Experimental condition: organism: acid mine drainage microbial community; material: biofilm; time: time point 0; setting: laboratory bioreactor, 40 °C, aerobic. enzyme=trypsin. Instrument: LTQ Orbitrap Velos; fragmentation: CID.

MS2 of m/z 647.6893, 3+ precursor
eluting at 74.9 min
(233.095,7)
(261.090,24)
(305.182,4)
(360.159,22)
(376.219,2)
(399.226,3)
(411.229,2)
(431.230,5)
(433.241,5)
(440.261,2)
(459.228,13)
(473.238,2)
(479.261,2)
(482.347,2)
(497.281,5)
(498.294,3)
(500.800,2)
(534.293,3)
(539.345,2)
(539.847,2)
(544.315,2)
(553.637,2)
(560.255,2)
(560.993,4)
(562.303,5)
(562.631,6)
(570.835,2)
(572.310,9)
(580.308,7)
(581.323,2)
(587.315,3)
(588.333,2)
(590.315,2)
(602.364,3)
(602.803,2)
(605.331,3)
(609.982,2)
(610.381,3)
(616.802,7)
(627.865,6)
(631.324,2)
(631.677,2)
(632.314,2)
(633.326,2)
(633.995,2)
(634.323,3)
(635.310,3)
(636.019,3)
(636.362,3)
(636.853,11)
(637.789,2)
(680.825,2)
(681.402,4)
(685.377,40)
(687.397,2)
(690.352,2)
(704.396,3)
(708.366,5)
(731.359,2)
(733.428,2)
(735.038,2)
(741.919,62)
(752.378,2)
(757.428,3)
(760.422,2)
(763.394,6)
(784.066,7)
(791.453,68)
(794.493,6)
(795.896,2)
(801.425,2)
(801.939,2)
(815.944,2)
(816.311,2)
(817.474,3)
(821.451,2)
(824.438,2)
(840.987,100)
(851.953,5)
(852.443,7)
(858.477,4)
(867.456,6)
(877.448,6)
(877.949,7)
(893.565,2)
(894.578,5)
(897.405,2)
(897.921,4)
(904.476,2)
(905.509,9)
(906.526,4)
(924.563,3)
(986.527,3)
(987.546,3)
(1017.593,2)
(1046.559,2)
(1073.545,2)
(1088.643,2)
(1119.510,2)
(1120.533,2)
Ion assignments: {"627.865": "y_10^2", "685.377": "y_11^2", "741.919": "y_12^2", "791.453": "y_13^2", "840.987": "y_14^2", "560.993": "y_14^3", "905.509": "y_15^2", "261.090": "b_2", "360.159": "b_3", "459.228": "b_4", "572.310": "b_5", "233.095": "a_2", "431.230": "a_4", "544.315": "a_5"}
Proposed peptides:
  MEVVLDNPYILIHEKK (90%)
Precursor error: +1.0 ppm
Bond coverage: 6 of 15
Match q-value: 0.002
Residues the ladder does not order: N7-K16